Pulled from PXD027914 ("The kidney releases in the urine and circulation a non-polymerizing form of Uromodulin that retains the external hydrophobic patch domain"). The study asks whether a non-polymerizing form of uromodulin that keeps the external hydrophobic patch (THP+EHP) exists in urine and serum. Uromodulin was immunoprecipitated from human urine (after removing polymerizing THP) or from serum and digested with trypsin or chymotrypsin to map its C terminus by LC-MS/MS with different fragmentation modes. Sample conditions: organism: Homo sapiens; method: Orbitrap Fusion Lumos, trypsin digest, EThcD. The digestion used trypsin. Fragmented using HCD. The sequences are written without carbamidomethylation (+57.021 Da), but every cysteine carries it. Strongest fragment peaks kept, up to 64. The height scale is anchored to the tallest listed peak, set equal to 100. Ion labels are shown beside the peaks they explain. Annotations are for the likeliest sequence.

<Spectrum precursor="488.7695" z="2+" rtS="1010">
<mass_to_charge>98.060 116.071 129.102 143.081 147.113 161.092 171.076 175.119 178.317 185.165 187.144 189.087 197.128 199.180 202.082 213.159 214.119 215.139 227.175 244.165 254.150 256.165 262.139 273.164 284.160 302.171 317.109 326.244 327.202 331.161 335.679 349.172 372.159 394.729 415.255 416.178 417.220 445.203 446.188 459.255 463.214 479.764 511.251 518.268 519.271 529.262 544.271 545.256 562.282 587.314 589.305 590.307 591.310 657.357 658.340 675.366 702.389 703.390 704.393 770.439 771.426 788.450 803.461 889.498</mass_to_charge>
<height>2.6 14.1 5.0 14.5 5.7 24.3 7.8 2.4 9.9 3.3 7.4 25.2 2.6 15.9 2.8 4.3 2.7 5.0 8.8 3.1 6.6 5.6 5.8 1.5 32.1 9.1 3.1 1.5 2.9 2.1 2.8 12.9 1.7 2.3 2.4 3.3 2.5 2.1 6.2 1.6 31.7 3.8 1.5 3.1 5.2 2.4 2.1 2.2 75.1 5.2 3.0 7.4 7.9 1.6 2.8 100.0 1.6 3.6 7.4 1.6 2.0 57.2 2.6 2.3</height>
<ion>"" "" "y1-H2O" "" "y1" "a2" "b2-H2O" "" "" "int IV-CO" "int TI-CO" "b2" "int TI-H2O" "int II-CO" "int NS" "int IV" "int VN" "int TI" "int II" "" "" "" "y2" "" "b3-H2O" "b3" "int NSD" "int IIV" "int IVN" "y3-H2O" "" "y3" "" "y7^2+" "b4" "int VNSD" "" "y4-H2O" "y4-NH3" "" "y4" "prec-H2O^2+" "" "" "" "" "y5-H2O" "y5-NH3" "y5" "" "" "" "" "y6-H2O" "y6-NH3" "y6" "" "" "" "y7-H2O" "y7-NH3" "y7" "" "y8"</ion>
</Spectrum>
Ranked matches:
- STIIVNSDK (confidence 0.99)
Modified residues: none; Precursor error: +0.8 ppm; Bonds covered: 8 of 8; Neutral mass: 975.524 Da; Order not shown by the fragments: none
Another precursor seems to contribute: ATVLATGGAGR [z=2] - y1 175.119, y5 417.220, y6 518.268, y7 589.305, y8 702.389